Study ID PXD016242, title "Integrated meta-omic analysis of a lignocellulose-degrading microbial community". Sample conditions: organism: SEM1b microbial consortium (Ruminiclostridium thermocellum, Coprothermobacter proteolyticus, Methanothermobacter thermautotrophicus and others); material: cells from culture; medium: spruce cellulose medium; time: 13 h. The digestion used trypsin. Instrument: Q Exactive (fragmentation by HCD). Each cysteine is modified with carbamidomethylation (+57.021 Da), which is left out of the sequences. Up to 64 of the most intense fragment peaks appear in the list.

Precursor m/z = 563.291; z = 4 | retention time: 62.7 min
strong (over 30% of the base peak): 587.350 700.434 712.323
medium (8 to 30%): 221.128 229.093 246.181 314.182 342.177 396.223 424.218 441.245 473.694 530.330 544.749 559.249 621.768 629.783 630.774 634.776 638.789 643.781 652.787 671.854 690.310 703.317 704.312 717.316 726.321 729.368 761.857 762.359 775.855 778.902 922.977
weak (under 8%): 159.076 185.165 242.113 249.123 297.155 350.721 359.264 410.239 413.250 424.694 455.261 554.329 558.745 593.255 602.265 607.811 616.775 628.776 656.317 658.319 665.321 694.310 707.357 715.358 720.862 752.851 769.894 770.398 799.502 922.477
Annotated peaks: {"246.181": "y2", "359.264": "y3", "530.330": "y5", "587.350": "y6", "700.434": "y7", "350.721": "y7++", "799.502": "y8", "729.368": "y14++", "778.902": "y15++", "922.477": "y18++", "159.076": "b2", "720.862": "y14-NH3++", "769.894": "y15-H2O++", "770.398": "y15-NH3++", "242.113": "b3-H2O", "229.093": "int. GGN", "342.177": "int. IGGN", "922.977": "y18++ 13C"}
Best hit: GTTFSTVVDGLSTFVIGGNLVK with a potassium ion in place of a proton (+37.956 Da) (unlocalised)
Conf.: weak
Measured neutral mass: 2249.135 Da